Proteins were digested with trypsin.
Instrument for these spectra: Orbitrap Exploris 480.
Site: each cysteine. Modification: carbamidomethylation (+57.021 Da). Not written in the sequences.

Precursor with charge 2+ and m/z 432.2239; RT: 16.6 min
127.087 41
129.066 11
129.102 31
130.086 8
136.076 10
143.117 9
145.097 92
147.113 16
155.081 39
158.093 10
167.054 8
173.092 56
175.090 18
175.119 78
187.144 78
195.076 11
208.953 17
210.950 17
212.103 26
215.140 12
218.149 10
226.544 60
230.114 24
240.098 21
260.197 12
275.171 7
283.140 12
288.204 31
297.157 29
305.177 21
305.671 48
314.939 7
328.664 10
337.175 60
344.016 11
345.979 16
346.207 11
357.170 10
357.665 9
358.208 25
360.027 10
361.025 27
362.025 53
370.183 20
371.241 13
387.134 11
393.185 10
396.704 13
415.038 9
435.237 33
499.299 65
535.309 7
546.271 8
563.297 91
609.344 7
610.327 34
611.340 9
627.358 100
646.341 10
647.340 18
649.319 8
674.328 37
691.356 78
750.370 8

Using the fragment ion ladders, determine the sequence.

From precursor m/z 432.2239 and charge 2+, the neutral mass comes to 862.433 Da.

Beginning at water plus a proton (19.018), read the y ions from the C-terminus:
y1 175.119: +156.101 = R
y2 288.204: +113.085 = L/I
y3 435.237: +147.033 = M(+15.99)
y4 563.297: +128.060 = Q
y5 691.356: +128.059 = Q
The last y ion falls 172.08 short of MH+, which corresponds to a gap (could be A + T, in either order)

The steps fix [172.08]QQM(ox)LR, where a mass stands for residues that they leave open. Each L may be isoleucine.

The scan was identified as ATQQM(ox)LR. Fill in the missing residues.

The gap of 172.08 is AT, calculated 172.085.
The whole peptide comes to 862.433 Da, against 862.433 measured.

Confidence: almost certain, 99%
Ion assignments: 175.12 is y(1), 288.20 is y(2), 435.24 is y(3), 563.30 is y(4), 691.36 is y(5), 396.70 is y(6)^2, 173.09 is b(2), 158.09 is y(1)-NH3, 371.24 is y(3)-CH4SO, 499.30 is y(4)-CH4SO, 546.27 is y(4)-NH3, 627.36 is y(5)-CH4SO, 674.33 is y(5)-NH3, 155.08 is b(2)-H2O, 283.14 is b(3)-H2O, 145.10 is a(2)